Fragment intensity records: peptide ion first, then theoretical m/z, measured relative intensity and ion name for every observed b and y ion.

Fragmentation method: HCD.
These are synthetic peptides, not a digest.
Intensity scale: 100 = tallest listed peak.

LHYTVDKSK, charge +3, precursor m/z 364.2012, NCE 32
147.1128 <27> <y1>; 234.1448 <68> <y2>; 239.1370 <6> <y4^2+>; 251.1503 <100> <b2>
362.2398 <36> <y3>; 414.2136 <45> <b3>; 477.2667 <52> <y4>; 515.2612 <15> <b4>
576.3351 <21> <y5>; 677.3828 <24> <y6>

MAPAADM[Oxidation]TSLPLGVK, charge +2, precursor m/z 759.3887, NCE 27
147.1128 <6> <y1>; 203.0849 <2> <b2>; 300.1376 <2> <b3>; 303.2027 <2> <y3>
371.1747 <2> <b4>; 442.2119 <2> <b5>; 513.3395 <10> <y5>; 658.3500 <100> <y13^2+>
693.8685 <6> <y14^2+>; 713.4556 <3> <y7>; 814.5033 <4> <y8>; 961.5387 <4> <y9>
1076.5657 <8> <y10>; 1147.6028 <6> <y11>; 1218.6399 <3> <y12>; 1315.6926 <4> <y13>
1371.6647 <4> <b14>

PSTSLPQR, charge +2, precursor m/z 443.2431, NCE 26
175.1190 <5> <y1>; 185.0921 <29> <b2>; 286.1397 <4> <b3>; 373.1718 <5> <b4>
400.2303 <56> <y3>; 486.2558 <4> <b5>; 513.3143 <15> <y4>; 600.3464 <33> <y5>
701.3940 <79> <y6>; 711.3672 <3> <b7>; 788.4261 <100> <y7>